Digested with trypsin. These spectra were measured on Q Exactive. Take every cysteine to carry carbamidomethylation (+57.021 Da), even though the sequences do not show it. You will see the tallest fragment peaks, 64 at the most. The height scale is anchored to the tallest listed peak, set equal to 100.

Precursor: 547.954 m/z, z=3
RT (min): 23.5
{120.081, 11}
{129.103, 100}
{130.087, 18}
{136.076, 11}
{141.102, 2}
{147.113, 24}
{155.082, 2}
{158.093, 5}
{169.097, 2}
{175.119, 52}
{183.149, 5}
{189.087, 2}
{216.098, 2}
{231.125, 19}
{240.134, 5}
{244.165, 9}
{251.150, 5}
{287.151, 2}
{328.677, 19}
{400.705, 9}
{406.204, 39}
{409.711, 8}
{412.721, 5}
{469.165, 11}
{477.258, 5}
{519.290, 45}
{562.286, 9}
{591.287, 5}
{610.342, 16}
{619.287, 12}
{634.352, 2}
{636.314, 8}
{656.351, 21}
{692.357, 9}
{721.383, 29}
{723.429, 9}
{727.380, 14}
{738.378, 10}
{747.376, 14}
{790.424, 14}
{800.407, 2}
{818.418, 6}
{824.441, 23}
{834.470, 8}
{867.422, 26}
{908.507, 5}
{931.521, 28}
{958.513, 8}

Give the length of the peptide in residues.
Residue count: 15.

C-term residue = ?
Arginine, i.e. R.

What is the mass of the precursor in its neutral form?
1640.840 Da; that is (m/z − 1.00728) times 3.

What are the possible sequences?
FRGEEKAPAHLGSSR
Probability: 0.99

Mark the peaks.
y1: 175.119
y4: 406.204
y5: 519.290
y6: 656.351
y6++: 328.677
y7: 727.380
y8: 824.441
y8++: 412.721
b5: 619.287
b6: 747.376
b7: 818.418
b7++: 409.711
b10++: 562.286
y1-NH3: 158.093
b2-NH3: 287.151
b7-H2O: 800.407
b7-H2O++: 400.705
a5: 591.287
a7: 790.424
int. AP-CO: 141.102
int. AP: 169.097
int. APA: 240.134
int. HL: 251.150
Imm-F: 120.081